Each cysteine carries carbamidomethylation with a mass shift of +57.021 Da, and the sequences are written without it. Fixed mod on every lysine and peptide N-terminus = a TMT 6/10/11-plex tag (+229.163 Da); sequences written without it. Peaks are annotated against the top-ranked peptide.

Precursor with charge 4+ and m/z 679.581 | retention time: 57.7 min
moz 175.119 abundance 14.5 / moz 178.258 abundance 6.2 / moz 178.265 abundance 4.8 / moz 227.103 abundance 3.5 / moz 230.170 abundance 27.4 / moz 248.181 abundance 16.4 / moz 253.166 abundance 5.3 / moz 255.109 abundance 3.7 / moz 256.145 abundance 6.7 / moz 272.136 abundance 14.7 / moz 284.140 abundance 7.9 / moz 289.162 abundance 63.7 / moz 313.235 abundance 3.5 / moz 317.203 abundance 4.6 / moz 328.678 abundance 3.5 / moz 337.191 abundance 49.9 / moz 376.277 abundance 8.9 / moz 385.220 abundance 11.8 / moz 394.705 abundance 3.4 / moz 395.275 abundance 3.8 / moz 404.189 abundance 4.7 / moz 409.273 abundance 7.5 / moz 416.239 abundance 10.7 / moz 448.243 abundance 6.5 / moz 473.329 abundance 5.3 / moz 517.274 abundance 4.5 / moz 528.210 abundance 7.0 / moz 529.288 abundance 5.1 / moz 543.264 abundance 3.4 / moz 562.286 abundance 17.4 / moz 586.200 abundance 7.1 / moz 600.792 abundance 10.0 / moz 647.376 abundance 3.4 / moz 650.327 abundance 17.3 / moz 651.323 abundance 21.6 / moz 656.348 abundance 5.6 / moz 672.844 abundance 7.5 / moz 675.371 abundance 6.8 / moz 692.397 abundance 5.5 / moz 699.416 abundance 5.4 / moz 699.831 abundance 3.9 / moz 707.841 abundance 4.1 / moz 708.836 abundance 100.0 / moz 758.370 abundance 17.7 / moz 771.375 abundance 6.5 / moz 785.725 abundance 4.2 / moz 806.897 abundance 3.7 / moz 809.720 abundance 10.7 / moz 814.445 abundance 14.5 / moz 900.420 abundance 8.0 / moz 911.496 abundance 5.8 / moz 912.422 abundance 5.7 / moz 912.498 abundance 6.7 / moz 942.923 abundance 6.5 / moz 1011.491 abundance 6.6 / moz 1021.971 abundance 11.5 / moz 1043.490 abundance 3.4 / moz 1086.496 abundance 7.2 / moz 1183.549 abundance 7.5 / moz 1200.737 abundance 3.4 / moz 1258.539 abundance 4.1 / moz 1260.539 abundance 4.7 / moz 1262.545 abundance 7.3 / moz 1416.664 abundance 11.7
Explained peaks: 175.12 = y1 | 227.10 = int(PE) | 230.17 = cleaved tag | 256.15 = int(PW-CO) | 272.14 = y2-NH3 | 284.14 = int(PW) | 289.16 = y2 | 317.20 = b1 | 328.68 = y5-NH3^2 | 337.19 = y5^2 | 385.22 = int(DLR) | 394.71 = y6^2 | 404.19 = y3 | 416.24 = b5^2 | 448.24 = b2 | 528.21 = int(PWED) | 529.29 = b7^2 | 543.26 = y4-NH3 | 562.29 = b3 | 586.20 = int(PEEDD) | 600.79 = y9^2 | 647.38 = a4 | 650.33 = y10^2 | 651.32 = b9^2 | 656.35 = y5-NH3 | 675.37 = b4 | 699.83 = b10-H2O^2 | 707.84 = y11^2 | 708.84 = b10^2 | 758.37 = b11^2 | 771.38 = b17^3 | 806.90 = b12^2 | 809.72 = b18^3 | 814.45 = b5-NH3 | 900.42 = y7-NH3 | 911.50 = b6-NH3 | 912.50 = b6-NH3 M+1 | 942.92 = y15^2 | 1021.97 = b15^2 | 1086.50 = y8-NH3 | 1183.55 = y9-NH3 | 1416.66 = b10
Call: SMNLRPEEDDVPWEDLRDNR
Est. probability: 99%
Modified residues: only the fixed ones | Formula: C111[13C]4H180N33[15N]O40S | Matched intensity: 82% | Measured neutral mass: 2714.295 Da

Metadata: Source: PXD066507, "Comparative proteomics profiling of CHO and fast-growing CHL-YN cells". Sampled organism(s): Cricetulus griseus. Recorded for this sample: tmt channels: CHO-K1-IgG cells, CHL-YN-IgG cells, lung tissue (triplicates); fraction: 24. Protein cleavage by trypsin. Acquired on Orbitrap Fusion Lumos with HCD.